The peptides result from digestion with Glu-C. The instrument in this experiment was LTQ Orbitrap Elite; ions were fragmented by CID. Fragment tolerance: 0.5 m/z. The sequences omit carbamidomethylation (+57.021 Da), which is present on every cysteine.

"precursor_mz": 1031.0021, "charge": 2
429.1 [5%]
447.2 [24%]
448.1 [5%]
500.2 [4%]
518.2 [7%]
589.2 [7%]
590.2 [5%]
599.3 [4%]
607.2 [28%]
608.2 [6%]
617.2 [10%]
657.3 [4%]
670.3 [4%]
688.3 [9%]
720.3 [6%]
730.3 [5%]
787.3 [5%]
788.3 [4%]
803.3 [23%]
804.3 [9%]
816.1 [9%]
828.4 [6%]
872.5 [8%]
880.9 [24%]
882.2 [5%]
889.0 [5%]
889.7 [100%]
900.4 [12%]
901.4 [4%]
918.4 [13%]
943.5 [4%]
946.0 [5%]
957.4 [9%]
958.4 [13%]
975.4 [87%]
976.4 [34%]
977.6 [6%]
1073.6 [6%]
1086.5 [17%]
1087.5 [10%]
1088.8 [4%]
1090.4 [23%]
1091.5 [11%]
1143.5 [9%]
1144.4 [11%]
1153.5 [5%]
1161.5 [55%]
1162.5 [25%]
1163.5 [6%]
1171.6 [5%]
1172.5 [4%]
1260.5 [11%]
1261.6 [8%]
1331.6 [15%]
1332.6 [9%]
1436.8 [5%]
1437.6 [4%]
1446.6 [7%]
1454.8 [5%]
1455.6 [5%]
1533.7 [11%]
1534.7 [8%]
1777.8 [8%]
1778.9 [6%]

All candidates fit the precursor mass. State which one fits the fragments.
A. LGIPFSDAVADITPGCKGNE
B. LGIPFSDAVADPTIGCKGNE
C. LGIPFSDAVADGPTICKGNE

C. Counting the matched b and y ions gives 17 for A, 17 for B and 20 for C.

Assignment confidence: secure, 99%
Ion assignments:
429.1: y4-H2O
447.2: y4
448.1: y4 isotope
589.2: y5-H2O
607.2: y5
608.2: y5 isotope
657.3: y13-H2O^2
720.3: y6
730.3: b7
803.3: y7-H2O
804.3: y7-H2O isotope
872.5: a9
889.7: y17^2
900.4: b9
918.4: y8
943.5: a10
946.0: y18^2
957.4: y9-H2O or b19^2
958.4: y9-NH3
975.4: y9
976.4: y9 isotope
1086.5: b11
1087.5: b11 isotope
1090.4: y10
1091.5: y10 isotope
1143.5: b12
1144.4: y11-NH3
1161.5: y11
1162.5: y11 isotope
1260.5: y12
1261.6: y12 isotope
1331.6: y13
1332.6: y13 isotope
1436.8: b15-H2O
1437.6: b15-H2O isotope
1446.6: y14
1454.8: b15
1455.6: b15 isotope
1533.7: y15
1534.7: y15 isotope
1777.8: y17
1778.9: y17 isotope